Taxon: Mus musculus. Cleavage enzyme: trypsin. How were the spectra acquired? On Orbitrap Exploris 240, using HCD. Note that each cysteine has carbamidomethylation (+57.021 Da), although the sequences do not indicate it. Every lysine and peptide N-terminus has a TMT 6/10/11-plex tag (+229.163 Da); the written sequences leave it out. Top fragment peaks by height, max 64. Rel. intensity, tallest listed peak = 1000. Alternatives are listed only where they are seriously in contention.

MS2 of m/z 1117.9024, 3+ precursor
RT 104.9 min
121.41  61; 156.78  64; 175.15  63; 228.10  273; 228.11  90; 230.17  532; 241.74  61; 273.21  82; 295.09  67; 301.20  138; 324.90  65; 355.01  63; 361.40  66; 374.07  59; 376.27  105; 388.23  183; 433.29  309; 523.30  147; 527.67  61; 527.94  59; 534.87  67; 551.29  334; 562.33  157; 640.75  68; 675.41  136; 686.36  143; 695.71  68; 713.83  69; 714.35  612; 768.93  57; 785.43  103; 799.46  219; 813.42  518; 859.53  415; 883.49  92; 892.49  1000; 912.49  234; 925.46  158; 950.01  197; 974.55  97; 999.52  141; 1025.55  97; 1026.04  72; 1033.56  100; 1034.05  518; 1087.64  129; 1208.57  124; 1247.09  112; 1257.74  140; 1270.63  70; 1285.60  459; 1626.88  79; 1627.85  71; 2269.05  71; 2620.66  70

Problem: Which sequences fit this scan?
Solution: ASYYVVSGNDPAN[Deamidated]GEPSRAVLDALLEGK
Confidence: 0.98

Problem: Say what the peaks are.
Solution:
230.17,cleaved tag
273.21,a1
301.20,b1
376.27,y1
388.23,b2
433.29,y2
523.30,a3
551.29,b3
562.33,y3
675.41,y4
686.36,a4
714.35,b4
785.43,a5
799.46,y13^2
813.42,b5
859.53,y6
883.49,y15-H2O^2
892.49,y15^2
912.49,b6
950.01,y16^2
974.55,y7
999.52,b7
1034.05,y18^2
1087.64,y8
1247.09,b22^2
1257.74,y10
1285.60,b10